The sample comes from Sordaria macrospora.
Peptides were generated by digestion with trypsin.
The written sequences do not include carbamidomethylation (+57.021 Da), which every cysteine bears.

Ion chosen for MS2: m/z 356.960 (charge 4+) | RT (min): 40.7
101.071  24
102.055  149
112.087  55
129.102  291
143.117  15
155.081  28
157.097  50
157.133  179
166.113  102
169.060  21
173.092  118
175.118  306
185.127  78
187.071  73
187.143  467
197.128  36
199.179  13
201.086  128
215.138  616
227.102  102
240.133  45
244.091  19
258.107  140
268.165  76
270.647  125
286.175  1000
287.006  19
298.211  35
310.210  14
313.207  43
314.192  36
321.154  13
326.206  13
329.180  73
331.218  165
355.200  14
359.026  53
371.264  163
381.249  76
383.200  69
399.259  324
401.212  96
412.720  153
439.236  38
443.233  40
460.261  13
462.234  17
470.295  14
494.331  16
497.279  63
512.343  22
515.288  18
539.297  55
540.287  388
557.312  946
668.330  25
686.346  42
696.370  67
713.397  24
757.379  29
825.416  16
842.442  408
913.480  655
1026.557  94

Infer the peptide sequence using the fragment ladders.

The 4+ precursor ion, m/z 356.960, has neutral mass 1423.811 Da.

y series (read from the C-terminus; start 19.018, water plus a proton):
y1 175.118: +156.100 = R
y2 331.218: +156.100 = R
y3 460.261: +129.043 = E
y4 557.312: +97.051 = P
y(n) 713.397: +156.085 = a gap (could be R, or G + V, in either order)
y(n) 842.442: +129.045 = E
y(n) 913.480: +71.038 = A
y(n) 1026.557: +113.077 = L/I
How far from the last y ion to MH+? 398.26 = an open gap

For the b series, read from the N-terminus and start from a proton (1.007):
b2 215.138: +214.131 = a gap (could be L/I + T, in either order)
b3 286.175: +71.037 = A
b4 399.259: +113.084 = L/I
b5 512.343: +113.084 = L/I

Combined: <214.131>ALLAE<156.085>PERR. These steps give only the mass of each gap. I and L are not distinguished.

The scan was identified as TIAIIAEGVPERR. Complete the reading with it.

TI weighs 214.132, for the gap of 214.131.
GV weighs 156.090, for the gap of 156.085.
The whole peptide comes to 1423.815 Da, against 1423.811 measured.

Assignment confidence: very strong
Peak identities:
immonium E: 102.055
immonium R-NH3: 112.087
int(GV-CO): 129.102
int(GV): 157.097
int(IA-CO): 157.133
y2 2+: 166.113
int(EG-H2O): 169.060
int(AE-CO): 173.092
y1: 175.118
int(IA): 185.127
int(EG): 187.071
a2: 187.143
b2-H2O: 197.128
int(AE): 201.086
b2: 215.138
int(PE): 227.102
int(AEG): 258.107
b3-H2O: 268.165
y4-NH3 2+: 270.647
b3: 286.175
int(IAI): 298.211
y2-H2O: 313.207
y2-NH3: 314.192
y2: 331.218
a4: 371.264
b4-H2O: 381.249
int(PER): 383.200
b4: 399.259
y7-H2O 2+: 412.720
y3-NH3: 443.233
y3: 460.261
b5-H2O: 494.331
b5: 512.343
y4-H2O: 539.297
y4-NH3: 540.287
y4: 557.312
y6-NH3: 696.370
y6: 713.397
y7-NH3: 825.416
y7: 842.442
y8: 913.480
y9: 1026.557